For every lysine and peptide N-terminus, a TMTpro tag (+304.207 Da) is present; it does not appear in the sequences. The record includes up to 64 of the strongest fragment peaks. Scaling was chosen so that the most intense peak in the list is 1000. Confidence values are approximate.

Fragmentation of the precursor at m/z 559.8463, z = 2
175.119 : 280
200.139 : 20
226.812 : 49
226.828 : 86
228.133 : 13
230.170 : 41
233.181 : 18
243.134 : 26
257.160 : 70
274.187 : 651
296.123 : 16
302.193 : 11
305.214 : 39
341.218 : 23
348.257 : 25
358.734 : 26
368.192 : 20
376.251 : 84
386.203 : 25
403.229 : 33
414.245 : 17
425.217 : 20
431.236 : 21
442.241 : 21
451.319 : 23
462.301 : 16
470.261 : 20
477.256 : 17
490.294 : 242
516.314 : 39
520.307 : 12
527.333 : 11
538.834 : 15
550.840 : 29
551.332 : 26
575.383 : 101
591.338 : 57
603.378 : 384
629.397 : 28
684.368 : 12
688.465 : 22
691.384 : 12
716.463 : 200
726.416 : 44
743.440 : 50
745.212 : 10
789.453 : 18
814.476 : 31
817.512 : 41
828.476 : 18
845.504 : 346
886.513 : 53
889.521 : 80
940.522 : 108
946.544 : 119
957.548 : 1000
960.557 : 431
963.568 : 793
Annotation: 175.119 -> y1; 274.187 -> y2; 403.229 -> y3; 516.314 -> y4; 629.397 -> y5; 743.440 -> y6; 376.251 -> b1; 490.294 -> b2; 603.378 -> b3; 716.463 -> b4; 845.504 -> b5; 257.160 -> y2-NH3; 386.203 -> y3-NH3; 726.416 -> y6-NH3; 828.476 -> b5-NH3; 348.257 -> a1; 462.301 -> a2; 575.383 -> a3; 688.465 -> a4; 817.512 -> a5; 550.840 -> parent-H2O 2+; 551.332 -> parent-NH3 2+; 200.139 -> int(NI-CO); 228.133 -> int(NI); 243.134 -> int(LE); 341.218 -> int(NIL); 470.261 -> int(NILE); 305.214 -> whole tag
Best candidate: ANILEVR 0.99
Monoisotopic mass: 1117.6780 Da; Precursor mass error: +0.0 ppm; Matched intensity: 48%; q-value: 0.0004; Protein: Threonine ammonia-lyase (ilvA, Q6MP14); Taxon: Bdellovibrio bacteriovorus; Residues the ladder does not order: none

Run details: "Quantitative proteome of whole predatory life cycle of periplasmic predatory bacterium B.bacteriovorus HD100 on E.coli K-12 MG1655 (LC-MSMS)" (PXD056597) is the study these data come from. Sample organism: Bdellovibrio bacteriovorus HD100. Recorded for this sample: strain: HD100 and K-12 MG1655; material: cell pellet; genotype: wild type; medium: Ca/HEPES buffer. Digest: trypsin. These spectra were measured on Orbitrap Fusion Lumos.